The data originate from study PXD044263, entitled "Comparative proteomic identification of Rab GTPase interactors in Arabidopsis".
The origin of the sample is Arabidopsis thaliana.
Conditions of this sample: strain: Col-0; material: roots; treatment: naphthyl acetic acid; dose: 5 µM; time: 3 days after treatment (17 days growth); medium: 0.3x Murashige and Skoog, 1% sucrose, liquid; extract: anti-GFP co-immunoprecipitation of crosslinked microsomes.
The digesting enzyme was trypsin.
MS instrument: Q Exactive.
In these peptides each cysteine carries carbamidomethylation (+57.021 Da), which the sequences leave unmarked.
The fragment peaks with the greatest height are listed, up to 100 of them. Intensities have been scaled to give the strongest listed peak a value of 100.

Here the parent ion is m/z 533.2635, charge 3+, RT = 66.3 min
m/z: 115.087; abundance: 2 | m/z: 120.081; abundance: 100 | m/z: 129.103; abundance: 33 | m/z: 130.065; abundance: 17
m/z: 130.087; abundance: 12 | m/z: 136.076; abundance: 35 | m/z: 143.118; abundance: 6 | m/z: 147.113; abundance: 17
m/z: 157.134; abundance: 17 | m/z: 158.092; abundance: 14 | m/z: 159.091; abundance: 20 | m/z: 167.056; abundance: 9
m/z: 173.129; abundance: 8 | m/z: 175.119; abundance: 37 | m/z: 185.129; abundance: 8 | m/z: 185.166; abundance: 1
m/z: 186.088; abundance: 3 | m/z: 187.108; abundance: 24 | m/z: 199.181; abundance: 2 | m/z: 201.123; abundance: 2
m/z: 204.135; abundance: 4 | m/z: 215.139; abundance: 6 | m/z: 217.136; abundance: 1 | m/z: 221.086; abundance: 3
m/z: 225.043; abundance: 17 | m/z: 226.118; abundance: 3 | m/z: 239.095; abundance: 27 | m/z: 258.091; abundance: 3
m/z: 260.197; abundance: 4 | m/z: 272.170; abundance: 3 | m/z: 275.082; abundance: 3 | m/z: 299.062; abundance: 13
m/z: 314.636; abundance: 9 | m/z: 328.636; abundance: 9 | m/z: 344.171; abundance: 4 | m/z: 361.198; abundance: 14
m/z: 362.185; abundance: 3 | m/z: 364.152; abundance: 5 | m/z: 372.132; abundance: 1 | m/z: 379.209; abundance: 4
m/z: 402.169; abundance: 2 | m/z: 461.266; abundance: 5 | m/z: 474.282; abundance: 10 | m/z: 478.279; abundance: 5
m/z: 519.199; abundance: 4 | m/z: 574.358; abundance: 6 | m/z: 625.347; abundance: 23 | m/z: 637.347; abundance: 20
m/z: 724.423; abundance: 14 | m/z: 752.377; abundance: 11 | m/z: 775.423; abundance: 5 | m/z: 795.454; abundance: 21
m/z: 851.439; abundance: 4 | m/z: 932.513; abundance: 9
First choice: FPCNFHAVFVGFR
Confidence: very high
Elemental formula: C77H104N20O16S | Calculated mass: 1596.7660 Da | Error: +1.7 ppm | Explained intensity: 39% | Bonds covered: 8 of 12 | Observed mass: 1596.769 Da | Order not shown by the fragments: F1-N4, G11-F12
Assignments:
175.119: y1
379.209: y3
478.279: y4
625.347: y5
724.423: y6
795.454: y7
932.513: y8
519.199: b4
402.169: b6 2+
158.092: y1-NH3
361.198: y3-H2O
362.185: y3-NH3
217.136: a2
372.132: int. PCN
120.081: Imm-F